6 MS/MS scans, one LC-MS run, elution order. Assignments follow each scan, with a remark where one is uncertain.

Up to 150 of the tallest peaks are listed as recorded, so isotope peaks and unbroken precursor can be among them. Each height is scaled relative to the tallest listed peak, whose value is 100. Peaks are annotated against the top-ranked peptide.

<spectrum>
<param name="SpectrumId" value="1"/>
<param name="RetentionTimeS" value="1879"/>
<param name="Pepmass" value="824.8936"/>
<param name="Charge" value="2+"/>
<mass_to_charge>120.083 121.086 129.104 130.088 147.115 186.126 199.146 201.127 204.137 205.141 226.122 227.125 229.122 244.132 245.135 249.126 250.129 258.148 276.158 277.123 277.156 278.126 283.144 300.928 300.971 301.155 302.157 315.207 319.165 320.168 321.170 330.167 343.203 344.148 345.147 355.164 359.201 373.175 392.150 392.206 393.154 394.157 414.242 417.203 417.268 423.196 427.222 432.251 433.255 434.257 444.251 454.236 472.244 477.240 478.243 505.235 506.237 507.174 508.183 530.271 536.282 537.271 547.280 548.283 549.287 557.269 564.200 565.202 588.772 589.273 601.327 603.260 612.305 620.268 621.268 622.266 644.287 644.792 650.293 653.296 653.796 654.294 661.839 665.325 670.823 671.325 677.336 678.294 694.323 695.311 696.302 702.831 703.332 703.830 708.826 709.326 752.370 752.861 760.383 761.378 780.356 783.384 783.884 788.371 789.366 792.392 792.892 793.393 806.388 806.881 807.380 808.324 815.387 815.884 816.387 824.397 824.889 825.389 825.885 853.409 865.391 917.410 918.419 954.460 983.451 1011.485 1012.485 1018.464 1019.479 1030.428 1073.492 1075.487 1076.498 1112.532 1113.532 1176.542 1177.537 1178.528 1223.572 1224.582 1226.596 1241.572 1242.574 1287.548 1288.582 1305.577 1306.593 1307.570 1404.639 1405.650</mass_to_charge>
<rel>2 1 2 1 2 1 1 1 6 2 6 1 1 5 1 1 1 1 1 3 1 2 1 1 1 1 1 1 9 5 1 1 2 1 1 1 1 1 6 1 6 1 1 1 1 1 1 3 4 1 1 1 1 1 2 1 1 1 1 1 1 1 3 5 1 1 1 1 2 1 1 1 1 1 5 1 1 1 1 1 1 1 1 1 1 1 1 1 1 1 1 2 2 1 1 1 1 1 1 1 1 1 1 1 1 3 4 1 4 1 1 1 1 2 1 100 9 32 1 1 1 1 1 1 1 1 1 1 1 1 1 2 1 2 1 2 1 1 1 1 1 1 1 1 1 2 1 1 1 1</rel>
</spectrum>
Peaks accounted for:
y1 +K 147.115
y2 +E 276.158
y3 +M(ox) 423.196
y4 +L 536.282
y5 +E 665.325
y6 +D 780.356
y7 +H 917.410
y8 +T 1018.464
y9 +G 1075.487
y10 +T 1176.542
y10 2+ 588.772
y11 +E 1305.577
y11 2+ 653.296
y12 +V 1404.639
y12 2+ 702.831
y13 2+ +V 752.370
b3 +GSV 244.132
b4 +V 343.203
b5 +E 472.244
b10 983.451
y1-H2O 129.104
y1-NH3 130.088
y2-H2O 258.148
y5-CH4SO 601.327
y8-CH4SO 954.460
y9-CH4SO 1011.485
y10-CH4SO 1112.532
y11-H2O 2+ 644.287
y12-NH3 2+ 694.323
b3-H2O 226.122
b5-H2O 454.236
b7-H2O 612.305
a4 315.207
a5 444.251
p-CH4SO 2+ 792.392
p-H2O 2+ 815.387
p-NH3 2+ 815.884
p 2+ 824.397
int(VET) 330.167
b3-H2O M+1 227.125
b3 M+1 245.135
y10 2+ M+1 589.273
y11-H2O 2+ M+1 644.792
y11 2+ M+1 653.796
y11 2+ M+2 654.294
y12 2+ M+1 703.332
y12 2+ M+2 703.830
p-CH4SO 2+ M+1 792.892
p-CH4SO 2+ M+2 793.393
p-NH3 2+ M+1 816.387
y7 M+1 918.419
y9-CH4SO M+1 1012.485
y9 M+1 1076.498
y10-CH4SO M+1 1113.532
y10 M+1 1177.537
y12 M+1 1405.650
Assignment: GSVVETGTHDELM(ox)EK at M+1 (99%)
Formula: C67H110N18O28S | From protein: ABC transporter ATP-binding protein (RAK27_01380, A0AAW9JUH4)

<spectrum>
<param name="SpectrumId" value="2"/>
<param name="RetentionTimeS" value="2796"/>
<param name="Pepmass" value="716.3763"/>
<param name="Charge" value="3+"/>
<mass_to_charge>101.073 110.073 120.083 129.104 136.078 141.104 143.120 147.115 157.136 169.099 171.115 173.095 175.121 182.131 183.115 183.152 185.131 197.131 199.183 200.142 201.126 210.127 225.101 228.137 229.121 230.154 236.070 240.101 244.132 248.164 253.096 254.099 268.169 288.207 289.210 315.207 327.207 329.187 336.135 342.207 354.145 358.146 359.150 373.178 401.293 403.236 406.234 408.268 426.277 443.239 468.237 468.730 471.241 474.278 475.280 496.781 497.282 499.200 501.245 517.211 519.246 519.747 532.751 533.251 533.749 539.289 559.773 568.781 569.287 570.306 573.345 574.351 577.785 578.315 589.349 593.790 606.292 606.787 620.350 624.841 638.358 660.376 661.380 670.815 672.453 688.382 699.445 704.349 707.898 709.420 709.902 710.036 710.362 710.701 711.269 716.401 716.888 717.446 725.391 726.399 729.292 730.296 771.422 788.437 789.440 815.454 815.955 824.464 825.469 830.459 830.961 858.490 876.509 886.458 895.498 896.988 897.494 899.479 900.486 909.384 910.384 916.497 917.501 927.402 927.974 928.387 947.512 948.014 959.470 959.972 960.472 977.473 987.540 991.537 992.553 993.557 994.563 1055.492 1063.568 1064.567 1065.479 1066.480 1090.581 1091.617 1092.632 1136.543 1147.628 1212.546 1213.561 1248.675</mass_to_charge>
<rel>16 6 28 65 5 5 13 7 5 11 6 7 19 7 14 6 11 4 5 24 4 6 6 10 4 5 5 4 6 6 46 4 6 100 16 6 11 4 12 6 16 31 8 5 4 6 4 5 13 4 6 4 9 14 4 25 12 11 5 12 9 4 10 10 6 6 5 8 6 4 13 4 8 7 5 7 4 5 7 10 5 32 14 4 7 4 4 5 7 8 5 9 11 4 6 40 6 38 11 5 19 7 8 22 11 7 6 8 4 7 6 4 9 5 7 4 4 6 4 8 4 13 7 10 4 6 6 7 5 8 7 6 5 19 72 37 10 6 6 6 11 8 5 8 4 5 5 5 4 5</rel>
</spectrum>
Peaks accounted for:
y1 +K 147.115
y2 +T 248.164
y4 +SA 406.234
y6 +TA 578.315
y7 +F 725.391
y8 +V 824.464
y9 +A 895.498
y10 +P 992.553
y10 2+ 496.781
y11 +V 1091.617
y14 2+ +PTK 709.420
y16 2+ +PD 815.454
y17 2+ +Y 896.988
y18 2+ +T 947.512
b2 +DH 253.096
b3 +T 354.145
b4 +Y 517.211
b6 +PD 729.292
b8 +PT 927.402
b9 +K 1055.492
b10 2+ +V 577.785
y1-H2O 129.104
y2-H2O 230.154
b3-H2O 336.135
b4-H2O 499.200
b8-H2O 909.384
b9-H2O 2+ 519.246
b10-H2O 1136.543
b10-H2O 2+ 568.781
a2 225.101
p-H2O 3+ 710.036
int(VPA) 268.169
int(PTK) 327.207
int(PTKV) 426.277
int(PDPTK) 539.289
int(PDPTKV) 638.358
Imm-H 110.073
Imm-F 120.083
Imm-Y 136.078
b2 M+1 254.099
y10 2+ M+1 497.282
b9-H2O 2+ M+1 519.747
b10-H2O 2+ M+1 569.287
y7 M+1 726.399
b6 M+1 730.296
y16 2+ M+1 815.955
y8 M+1 825.469
y17 2+ M+1 897.494
b8-H2O M+1 910.384
y18 2+ M+1 948.014
y10 M+1 993.557
y10 M+2 994.563
Assignment: DHTYPDPTKVPAVFTASATK at M+1 (99%)
Formula: C97H148N24O31 | From protein: D-alanine aminotransferase (dat, A0AAW9K5R7)

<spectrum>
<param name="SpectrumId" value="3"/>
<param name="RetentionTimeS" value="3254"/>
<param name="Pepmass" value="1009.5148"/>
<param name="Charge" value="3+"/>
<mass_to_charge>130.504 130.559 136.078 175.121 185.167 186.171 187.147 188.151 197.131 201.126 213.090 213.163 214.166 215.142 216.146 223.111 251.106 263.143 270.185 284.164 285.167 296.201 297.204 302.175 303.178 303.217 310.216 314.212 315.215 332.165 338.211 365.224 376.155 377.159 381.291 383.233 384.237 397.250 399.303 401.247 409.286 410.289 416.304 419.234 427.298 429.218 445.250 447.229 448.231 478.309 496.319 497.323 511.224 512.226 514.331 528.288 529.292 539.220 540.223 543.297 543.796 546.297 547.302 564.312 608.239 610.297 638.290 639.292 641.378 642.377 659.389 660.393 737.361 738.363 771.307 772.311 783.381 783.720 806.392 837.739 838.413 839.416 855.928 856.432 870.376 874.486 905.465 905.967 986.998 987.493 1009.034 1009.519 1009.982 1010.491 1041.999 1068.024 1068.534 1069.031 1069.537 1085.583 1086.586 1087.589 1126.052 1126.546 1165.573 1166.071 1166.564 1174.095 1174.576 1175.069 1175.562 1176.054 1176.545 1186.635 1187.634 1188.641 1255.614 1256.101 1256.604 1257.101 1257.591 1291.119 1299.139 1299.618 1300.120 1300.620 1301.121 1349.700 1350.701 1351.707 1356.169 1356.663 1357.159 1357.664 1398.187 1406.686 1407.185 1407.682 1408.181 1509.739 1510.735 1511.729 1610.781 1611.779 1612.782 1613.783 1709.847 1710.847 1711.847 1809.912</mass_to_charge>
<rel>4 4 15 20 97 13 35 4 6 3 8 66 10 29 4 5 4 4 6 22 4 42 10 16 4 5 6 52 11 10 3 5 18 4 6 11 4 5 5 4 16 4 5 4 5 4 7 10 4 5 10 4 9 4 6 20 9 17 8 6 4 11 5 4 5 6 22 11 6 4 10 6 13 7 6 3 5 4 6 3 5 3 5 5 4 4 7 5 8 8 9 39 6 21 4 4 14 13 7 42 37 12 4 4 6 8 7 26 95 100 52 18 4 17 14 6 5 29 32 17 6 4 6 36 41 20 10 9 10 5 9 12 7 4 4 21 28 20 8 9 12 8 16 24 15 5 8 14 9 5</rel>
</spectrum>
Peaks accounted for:
y1 +R 175.121
y2 +K 303.217
y3 +L 416.304
y5 +NE 659.389
y7 +SQ 874.486
y9 +PN 1085.583
y9 2+ 543.297
y10 +T 1186.635
y11 +Y 1349.700
y12 +C(cam) 1509.739
y13 +T 1610.781
y14 +V 1709.847
y17 2+ +YYV 1068.024
y20 2+ +YPD 1255.614
b2 +VI 213.163
b3 +T 314.212
b4 +L 427.298
b5 +S 514.331
y5-H2O 641.378
b3-H2O 296.201
b4-H2O 409.286
b5-H2O 496.319
a2 185.167
a4 399.303
int(IT-CO) 187.147
int(IT-H2O) 197.131
int(LS) 201.126
int(PD) 213.090
int(IT) 215.142
int(SY-CO) 223.111
int(SY) 251.106
int(YV) 263.143
int(TLS-H2O) 284.164
int(TLS) 302.175
int(YPD) 376.155
int(YPDY) 539.220
int(PDYYV) 638.290
int(PDYYVV) 737.361
Imm-Y 136.078
a2 M+1 186.171
int(IT-CO) M+1 188.151
b2 M+1 214.166
int(IT) M+1 216.146
int(TLS-H2O) M+1 285.167
b3-H2O M+1 297.204
int(TLS) M+1 303.178
b3 M+1 315.215
int(YPD) M+1 377.159
b4-H2O M+1 410.289
b5-H2O M+1 497.323
int(YPDY) M+1 540.223
y9 2+ M+1 543.796
int(PDYYV) M+1 639.292
y5-H2O M+1 642.377
y5 M+1 660.393
int(PDYYVV) M+1 738.363
y17 2+ M+1 1068.534
y17 2+ M+2 1069.031
y17 2+ M+3 1069.537
y9 M+1 1086.586
y9 M+2 1087.589
y10 M+1 1187.634
y10 M+2 1188.641
y11 M+1 1350.701
y11 M+2 1351.707
y12 M+1 1510.735
y12 M+2 1511.729
y13 M+1 1611.779
y13 M+2 1612.782
y13 M+3 1613.783
y14 M+1 1710.847
y14 M+2 1711.847
Assignment: VITLSYPDYYVVTC(cam)YTPNSQNELKR at M+3 (95%)
Formula: C136H207N33O43S | From protein: Exodeoxyribonuclease III (RAK27_11395, A0AAW9K0J6)

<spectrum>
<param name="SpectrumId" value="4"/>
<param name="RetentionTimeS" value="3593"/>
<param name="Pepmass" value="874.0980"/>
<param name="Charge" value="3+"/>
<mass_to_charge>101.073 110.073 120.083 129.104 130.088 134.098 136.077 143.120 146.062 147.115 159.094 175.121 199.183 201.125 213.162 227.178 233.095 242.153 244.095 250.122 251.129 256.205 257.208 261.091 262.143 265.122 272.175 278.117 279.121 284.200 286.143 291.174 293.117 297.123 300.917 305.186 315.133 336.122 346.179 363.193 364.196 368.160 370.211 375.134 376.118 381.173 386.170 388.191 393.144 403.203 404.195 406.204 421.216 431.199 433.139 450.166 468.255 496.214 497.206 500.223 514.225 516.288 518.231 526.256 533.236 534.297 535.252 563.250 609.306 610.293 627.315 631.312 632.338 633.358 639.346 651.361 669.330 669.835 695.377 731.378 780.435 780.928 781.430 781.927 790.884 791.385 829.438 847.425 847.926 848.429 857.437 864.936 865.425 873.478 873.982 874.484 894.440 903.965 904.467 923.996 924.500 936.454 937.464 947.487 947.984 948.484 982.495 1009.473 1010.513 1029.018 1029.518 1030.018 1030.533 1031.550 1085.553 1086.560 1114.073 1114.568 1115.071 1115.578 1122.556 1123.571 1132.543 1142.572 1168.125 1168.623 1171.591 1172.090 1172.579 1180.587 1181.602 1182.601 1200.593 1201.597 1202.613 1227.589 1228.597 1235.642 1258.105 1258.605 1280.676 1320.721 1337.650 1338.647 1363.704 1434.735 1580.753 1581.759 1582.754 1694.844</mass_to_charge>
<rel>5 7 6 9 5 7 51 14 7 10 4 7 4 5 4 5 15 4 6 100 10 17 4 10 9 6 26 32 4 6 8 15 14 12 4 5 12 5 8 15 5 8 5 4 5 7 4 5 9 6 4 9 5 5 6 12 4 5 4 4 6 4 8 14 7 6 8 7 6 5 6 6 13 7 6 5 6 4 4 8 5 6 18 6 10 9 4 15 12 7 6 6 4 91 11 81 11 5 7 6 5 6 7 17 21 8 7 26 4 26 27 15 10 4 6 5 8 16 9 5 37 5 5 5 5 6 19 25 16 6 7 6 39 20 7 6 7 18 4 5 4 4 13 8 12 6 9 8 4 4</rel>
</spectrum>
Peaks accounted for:
y1 +K 147.115
y2 +D 262.143
y3 +T 363.193
y4 +Y 526.256
y5 +L 639.346
y10 1200.593
y11 +H 1337.650
y11 2+ 669.330
y13 +GW 1580.753
y13 2+ 790.884
y14 2+ +I 847.425
y15 2+ +I 903.965
y16 2+ +S 947.487
y17 2+ +Y 1029.018
y18 2+ +L 1085.553
y19 2+ +G 1114.073
y20 2+ +D 1171.591
b2 +NY 278.117
b3 +D 393.144
b4 +G 450.166
b5 +L 563.250
y1-H2O 129.104
y1-NH3 130.088
b2-NH3 261.091
b3-H2O 375.134
b3-NH3 376.118
b4-NH3 433.139
a2 250.122
int(II-CO) 199.183
int(SI) 201.125
int(II) 227.178
int(YT) 265.122
int(IIG) 284.200
int(DGL) 286.143
int(YDG) 336.122
int(GWH) 381.173
int(GLYS) 421.216
Imm-H 110.073
Imm-Y 136.077
Imm-W 159.094
b2 M+1 279.121
y3 M+1 364.196
y11 2+ M+1 669.835
y13 2+ M+1 791.385
y14 2+ M+1 847.926
y14 2+ M+2 848.429
y15 2+ M+1 904.467
y16 2+ M+1 947.984
y16 2+ M+2 948.484
y17 2+ M+1 1029.518
y17 2+ M+2 1030.018
y19 2+ M+1 1114.568
y19 2+ M+2 1115.071
y19 2+ M+3 1115.578
y20 2+ M+1 1172.090
y10 M+1 1201.597
y11 M+1 1338.647
y13 M+1 1581.759
y13 M+2 1582.754
Assignment: NYDGLYSIIGWHPTEAYLYTDK at M+1 (99%)
Formula: C123H171N27O37 | From protein: TatD family hydrolase (RAK27_11520, A0AAW9K7R4)

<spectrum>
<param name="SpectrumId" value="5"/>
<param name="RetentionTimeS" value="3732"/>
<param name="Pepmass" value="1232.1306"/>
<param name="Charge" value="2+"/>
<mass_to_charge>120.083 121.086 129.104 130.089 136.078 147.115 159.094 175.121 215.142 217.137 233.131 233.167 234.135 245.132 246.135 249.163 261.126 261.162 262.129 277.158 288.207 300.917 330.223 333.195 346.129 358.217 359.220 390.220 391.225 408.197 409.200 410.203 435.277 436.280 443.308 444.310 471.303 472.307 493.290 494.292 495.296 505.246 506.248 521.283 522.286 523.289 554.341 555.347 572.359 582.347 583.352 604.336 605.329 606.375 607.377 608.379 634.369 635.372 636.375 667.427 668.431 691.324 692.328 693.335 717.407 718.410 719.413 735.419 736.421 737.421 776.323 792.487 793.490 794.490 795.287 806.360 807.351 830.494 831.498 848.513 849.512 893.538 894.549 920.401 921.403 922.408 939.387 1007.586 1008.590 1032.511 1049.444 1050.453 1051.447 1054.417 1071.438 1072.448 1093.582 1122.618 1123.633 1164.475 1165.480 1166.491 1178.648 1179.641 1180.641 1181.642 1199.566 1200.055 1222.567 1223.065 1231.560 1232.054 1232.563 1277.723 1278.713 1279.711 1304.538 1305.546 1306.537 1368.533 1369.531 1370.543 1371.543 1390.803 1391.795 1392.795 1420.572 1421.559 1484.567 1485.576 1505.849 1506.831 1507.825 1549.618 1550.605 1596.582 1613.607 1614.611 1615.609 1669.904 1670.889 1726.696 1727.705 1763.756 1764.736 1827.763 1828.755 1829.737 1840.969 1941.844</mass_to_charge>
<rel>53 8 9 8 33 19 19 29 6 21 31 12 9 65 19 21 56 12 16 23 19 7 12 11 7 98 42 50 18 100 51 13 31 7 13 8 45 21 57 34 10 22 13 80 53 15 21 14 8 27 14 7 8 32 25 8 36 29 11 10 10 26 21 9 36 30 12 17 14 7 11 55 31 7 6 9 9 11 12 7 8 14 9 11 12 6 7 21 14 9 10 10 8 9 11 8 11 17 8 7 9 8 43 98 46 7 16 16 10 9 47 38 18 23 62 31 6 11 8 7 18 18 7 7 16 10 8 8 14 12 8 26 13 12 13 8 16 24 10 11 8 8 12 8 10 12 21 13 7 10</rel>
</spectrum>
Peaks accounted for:
y1 +R 175.121
y2 +I 288.207
y3 +F 435.277
y4 +F 582.347
y6 +PI 792.487
y7 +T 893.538
y8 +N 1007.586
y10 +GN 1178.648
y11 +V 1277.723
y12 +I 1390.803
b2 +LY 277.158
b9 1071.438
b7-NH3 776.323
b8-NH3 939.387
b9-NH3 1054.417
a2 249.163
int(TDE) 346.129
int(PIF) 358.217
Imm-F 120.083
Imm-Y 136.078
Imm-F M+1 121.086
int(PIF) M+1 359.220
y3 M+1 436.280
y4 M+1 583.352
y6 M+1 793.490
y6 M+2 794.490
y7 M+1 894.549
y8 M+1 1008.590
b9 M+1 1072.448
y10 M+1 1179.641
y10 M+2 1180.641
y10 M+3 1181.642
y12 M+1 1391.795
y12 M+2 1392.795
Assignment: LYTDEGNYDIVGNNTPIFFIR at M+2 (50%) / LYTDEGNYDIVGN(deam)NTPIFFIR at M+1 (45%)
The extra dalton could be deamidation or an isotope peak.
From protein: Catalase (RAK27_11075, A0AAW9JRT4)

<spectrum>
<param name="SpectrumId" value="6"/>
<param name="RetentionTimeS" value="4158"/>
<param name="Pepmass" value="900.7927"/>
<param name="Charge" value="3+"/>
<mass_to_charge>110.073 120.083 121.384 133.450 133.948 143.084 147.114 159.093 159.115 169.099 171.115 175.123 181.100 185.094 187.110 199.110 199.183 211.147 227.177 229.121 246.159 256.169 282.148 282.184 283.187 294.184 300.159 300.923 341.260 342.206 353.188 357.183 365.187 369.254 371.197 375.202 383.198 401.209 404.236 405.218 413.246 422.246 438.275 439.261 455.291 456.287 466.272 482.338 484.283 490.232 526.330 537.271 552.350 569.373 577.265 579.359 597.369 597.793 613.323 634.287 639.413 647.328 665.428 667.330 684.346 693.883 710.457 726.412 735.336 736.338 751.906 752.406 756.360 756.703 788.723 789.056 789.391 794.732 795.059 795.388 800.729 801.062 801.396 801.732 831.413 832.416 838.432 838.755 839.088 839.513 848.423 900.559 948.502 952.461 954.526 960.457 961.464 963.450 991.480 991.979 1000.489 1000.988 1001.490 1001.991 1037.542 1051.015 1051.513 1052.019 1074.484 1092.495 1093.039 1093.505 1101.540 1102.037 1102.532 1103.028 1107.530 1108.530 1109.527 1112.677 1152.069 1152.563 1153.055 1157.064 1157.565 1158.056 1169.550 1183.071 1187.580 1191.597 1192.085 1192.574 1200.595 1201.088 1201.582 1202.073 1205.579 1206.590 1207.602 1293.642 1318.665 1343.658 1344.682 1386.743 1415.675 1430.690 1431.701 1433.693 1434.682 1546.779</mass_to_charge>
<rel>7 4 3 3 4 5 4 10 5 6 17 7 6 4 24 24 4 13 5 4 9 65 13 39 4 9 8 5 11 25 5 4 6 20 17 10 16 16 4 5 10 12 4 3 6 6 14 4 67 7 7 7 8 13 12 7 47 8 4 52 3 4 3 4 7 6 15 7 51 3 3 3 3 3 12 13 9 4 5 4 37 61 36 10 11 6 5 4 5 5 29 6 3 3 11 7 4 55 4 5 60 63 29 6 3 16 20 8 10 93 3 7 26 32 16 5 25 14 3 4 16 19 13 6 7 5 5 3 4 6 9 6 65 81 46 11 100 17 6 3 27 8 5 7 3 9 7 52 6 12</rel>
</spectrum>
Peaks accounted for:
y1 +K 147.114
y2 +F 294.184
y3 +Q 422.246
y4 +D 537.271
y5 +F 684.346
y6 +F 831.413
y7 +E 960.457
y8 +F 1107.530
y10 +HV 1343.658
y11 +S 1430.690
y16 2+ 1000.489
y17 2+ +T 1051.015
y18 2+ +T 1101.540
y19 2+ +T 1152.069
y20 2+ +P 1200.595
y20 3+ 800.729
b2 +VS 187.110
y3-H2O 404.236
y3-NH3 405.218
y16-H2O 2+ 991.480
y16-NH3 2+ 991.979
y20-H2O 2+ 1191.597
b2-H2O 169.099
b3-H2O 282.184
b10-H2O 1037.542
a2 159.115
int(PTT-H2O) 282.148
int(PTT) 300.159
int(PTTT) 401.209
int(IPTT) 413.246
Imm-H 110.073
Imm-F 120.083
b3-H2O M+1 283.187
y20 3+ M+1 801.062
y20 3+ M+2 801.396
y20 3+ M+3 801.732
y6 M+1 832.416
y7 M+1 961.464
y16 2+ M+1 1000.988
y16 2+ M+2 1001.490
y16 2+ M+3 1001.991
y17 2+ M+1 1051.513
y17 2+ M+2 1052.019
y18 2+ M+1 1102.037
y18 2+ M+2 1102.532
y18 2+ M+3 1103.028
y8 M+1 1108.530
y8 M+2 1109.527
y19 2+ M+1 1152.563
y19 2+ M+2 1153.055
y20 2+ M+1 1201.088
y20 2+ M+2 1201.582
y20 2+ M+3 1202.073
y11 M+1 1431.701
Assignment: VSIPTTTPEETLSHVFEFFDQFK at M+1 (99%)
Formula: C126H183N27O39 | From protein: Fructokinase (RAK27_00030, A0AAW9K0W6)

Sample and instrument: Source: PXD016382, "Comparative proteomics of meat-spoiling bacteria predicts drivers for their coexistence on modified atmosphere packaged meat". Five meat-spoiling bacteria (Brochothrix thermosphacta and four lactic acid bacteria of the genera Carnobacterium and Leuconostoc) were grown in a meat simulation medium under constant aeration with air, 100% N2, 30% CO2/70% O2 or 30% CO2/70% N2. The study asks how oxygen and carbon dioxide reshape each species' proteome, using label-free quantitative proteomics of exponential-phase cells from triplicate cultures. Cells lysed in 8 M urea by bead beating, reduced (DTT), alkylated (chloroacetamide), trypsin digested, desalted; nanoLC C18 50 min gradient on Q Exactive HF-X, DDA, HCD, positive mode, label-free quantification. Sample details: material: bacterial cells; medium: meat simulation medium; time: exponential growth phase. The protease used was trypsin. Instrument: Q Exactive HF-X (fragmentation by HCD).